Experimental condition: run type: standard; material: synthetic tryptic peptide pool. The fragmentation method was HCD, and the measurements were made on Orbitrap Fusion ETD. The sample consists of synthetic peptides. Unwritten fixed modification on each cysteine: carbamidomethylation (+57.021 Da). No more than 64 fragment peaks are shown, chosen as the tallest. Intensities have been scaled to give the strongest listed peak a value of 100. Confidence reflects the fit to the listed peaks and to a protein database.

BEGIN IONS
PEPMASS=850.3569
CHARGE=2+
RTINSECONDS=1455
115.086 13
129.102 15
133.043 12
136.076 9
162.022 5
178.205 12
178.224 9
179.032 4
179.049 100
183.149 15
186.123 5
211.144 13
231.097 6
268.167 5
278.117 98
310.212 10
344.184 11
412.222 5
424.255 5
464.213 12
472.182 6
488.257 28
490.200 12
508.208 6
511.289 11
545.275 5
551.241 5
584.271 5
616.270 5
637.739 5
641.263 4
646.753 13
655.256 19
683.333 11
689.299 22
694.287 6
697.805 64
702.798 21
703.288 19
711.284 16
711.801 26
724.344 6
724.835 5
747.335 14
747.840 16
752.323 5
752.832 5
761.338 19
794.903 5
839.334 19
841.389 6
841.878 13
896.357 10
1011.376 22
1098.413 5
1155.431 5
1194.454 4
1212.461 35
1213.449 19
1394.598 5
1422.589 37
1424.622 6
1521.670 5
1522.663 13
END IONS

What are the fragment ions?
[(179.049, "y1"), (278.117, "y2"), (488.257, "y4"), (545.275, "y5"), (464.213, "b4"), (551.241, "b5"), (711.284, "b6"), (839.334, "b7"), (896.357, "b8"), (1011.376, "b9"), (1098.413, "b10"), (1155.431, "b11"), (1212.461, "b12"), (655.256, "b13++"), (1422.589, "b14"), (711.801, "b14++"), (1521.670, "b15"), (761.338, "b15++"), (1194.454, "b12-H2O"), (646.753, "b13-NH3++"), (702.798, "b14-H2O++"), (703.288, "b14-NH3++"), (752.323, "b15-H2O++"), (752.832, "b15-NH3++"), (1394.598, "a14"), (183.149, "int. PL-CO"), (186.123, "int. GK"), (211.144, "int. PL"), (268.167, "int. GPL"), (310.212, "int. PLV"), (133.043, "imm C(cam)"), (136.076, "imm Y"), (1213.449, "b12 M+1")]

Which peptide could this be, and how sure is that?
YGKDSCQGDSGGPLVC
Reliability: 99%

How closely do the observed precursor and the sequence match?
The mass error is +0.9 ppm, as the calculated m/z is 850.3562.

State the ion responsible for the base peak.
m/z 179.049 represents y1, namely the last residue (C), charge 1+.

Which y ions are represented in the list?
y1, y2, y4 and y5.